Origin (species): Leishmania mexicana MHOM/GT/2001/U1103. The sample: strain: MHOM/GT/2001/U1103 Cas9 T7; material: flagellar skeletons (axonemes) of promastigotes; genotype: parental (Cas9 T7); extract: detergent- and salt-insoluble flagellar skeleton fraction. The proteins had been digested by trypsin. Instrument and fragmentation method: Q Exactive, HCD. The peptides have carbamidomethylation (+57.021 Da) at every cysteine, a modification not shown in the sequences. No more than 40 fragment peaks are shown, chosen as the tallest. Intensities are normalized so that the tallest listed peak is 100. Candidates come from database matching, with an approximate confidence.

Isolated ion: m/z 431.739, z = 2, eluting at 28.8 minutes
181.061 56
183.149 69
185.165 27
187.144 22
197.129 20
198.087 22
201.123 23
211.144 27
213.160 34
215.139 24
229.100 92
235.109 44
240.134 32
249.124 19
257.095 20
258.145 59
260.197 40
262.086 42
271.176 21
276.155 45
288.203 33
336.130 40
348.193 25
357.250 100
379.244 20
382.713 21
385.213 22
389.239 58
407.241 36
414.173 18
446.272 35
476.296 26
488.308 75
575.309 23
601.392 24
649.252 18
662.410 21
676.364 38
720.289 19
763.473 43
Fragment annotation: 276.155 [y2] | 389.239 [y3] | 488.308 [y4] | 601.392 [y5] | 262.086 [b2] | 258.145 [y2-H2O] | 198.087 [b2-CH4SO]
Likeliest peptide: NM(+15.99)LVLEK
Assignment confidence: confident
Also possible: none found
Elemental formula: C37H67N9O12S | Theoretical neutral mass: 861.4630 Da | Backbone bonds with an ion: 4 of 6 | Protein's organism: Leishmania mexicana